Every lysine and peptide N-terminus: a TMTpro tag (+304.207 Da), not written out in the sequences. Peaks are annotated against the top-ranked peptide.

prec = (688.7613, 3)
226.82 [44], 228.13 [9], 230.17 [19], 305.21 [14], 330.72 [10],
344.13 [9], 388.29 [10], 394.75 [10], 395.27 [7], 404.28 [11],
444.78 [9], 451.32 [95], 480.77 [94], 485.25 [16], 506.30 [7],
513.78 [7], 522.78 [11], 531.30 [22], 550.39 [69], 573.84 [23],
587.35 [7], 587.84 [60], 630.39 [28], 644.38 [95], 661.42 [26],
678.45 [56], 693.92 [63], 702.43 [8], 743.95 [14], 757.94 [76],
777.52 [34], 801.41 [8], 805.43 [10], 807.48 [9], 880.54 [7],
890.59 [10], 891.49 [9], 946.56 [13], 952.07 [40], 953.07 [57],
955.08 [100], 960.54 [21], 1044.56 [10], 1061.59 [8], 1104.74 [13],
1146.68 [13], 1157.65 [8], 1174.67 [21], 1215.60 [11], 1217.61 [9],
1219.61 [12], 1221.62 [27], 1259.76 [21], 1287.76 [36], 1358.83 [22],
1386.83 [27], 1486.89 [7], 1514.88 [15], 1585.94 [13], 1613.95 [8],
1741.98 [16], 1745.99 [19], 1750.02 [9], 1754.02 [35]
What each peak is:
* 228.13 = internal VQ
* 305.21 = intact tag
* 394.75 = b4^2+
* 404.28 = b1
* 451.32 = y1
* 480.77 = b6^2+
* 522.78 = b7-17^2+
* 531.30 = b7^2+
* 550.39 = y2
* 587.84 = b8^2+
* 644.38 = b9^2+
* 661.42 = y3-17
* 678.45 = y3
* 693.92 = b10^2+
* 757.94 = b11^2+
* 777.52 = y4
* 807.48 = b12^2+
* 890.59 = y5
* 960.54 = b6
* 1044.56 = b7-17
* 1061.59 = b7
* 1146.68 = a8
* 1157.65 = b8-17
* 1174.67 = b8
* 1259.76 = a9
* 1287.76 = b9
* 1358.83 = a10
* 1386.83 = b10
* 1486.89 = a11
* 1514.88 = b11
* 1613.95 = b12
Peptide call: VLRDGDTLLVQVK (almost certain, 99%)
Formula: C80[13C]14H164N20[15N]4O26; Bond coverage: 9 of 12; Precursor neutral mass: 2063.262 Da; Residues the ladder does not order: L2-D4, G5-D6

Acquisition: Digestion protease: trypsin. Source instrument: Orbitrap Fusion Lumos.